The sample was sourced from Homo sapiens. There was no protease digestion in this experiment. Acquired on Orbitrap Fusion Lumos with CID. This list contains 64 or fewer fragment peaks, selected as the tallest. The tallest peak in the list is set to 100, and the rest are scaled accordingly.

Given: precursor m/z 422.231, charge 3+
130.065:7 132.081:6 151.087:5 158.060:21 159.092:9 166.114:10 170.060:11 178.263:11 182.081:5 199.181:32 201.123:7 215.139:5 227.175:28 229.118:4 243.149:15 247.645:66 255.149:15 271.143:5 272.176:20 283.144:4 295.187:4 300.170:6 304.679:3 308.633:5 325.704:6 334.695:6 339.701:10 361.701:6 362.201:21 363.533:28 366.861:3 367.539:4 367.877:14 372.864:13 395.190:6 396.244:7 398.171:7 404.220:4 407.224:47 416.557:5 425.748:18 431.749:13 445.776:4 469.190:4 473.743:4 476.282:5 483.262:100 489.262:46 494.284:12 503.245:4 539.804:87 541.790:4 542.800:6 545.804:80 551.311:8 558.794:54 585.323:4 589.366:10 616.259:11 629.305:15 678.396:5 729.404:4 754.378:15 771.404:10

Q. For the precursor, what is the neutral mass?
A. Neutral mass: 1263.671 Da; formula: (m/z − 1.00728) × 3.

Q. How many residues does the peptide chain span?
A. Peptide length = 9 residues.

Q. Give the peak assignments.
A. [(182.081, "y1 +Y"), (494.284, "y3 +RR"), (247.645, "y3^2+"), (361.701, "y5^2+ +ID"), (425.748, "y6^2+ +K"), (483.262, "y7^2+ +D"), (539.804, "y8^2+ +L"), (300.170, "b2 +WL"), (771.404, "b6"), (754.378, "b6-NH3"), (272.176, "a2"), (416.557, "parent-NH3^3+"), (159.092, "imm(W)")]

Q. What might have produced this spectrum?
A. WLDKIDRRY - 0.99

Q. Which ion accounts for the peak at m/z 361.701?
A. Ion: y5^2+. m/z: 361.701. Corresponds to the last 5 residues (IDRRY), charge 2+.

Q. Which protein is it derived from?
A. Vacuolar protein sorting-associated protein 53 homolog (VPS53, Q5VIR6), residues 280 to 288.

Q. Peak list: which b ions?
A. b2 and b6.

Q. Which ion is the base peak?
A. The peak at m/z 483.262 belongs to y7^2+, i.e. the last 7 residues (DKIDRRY), charge 2+.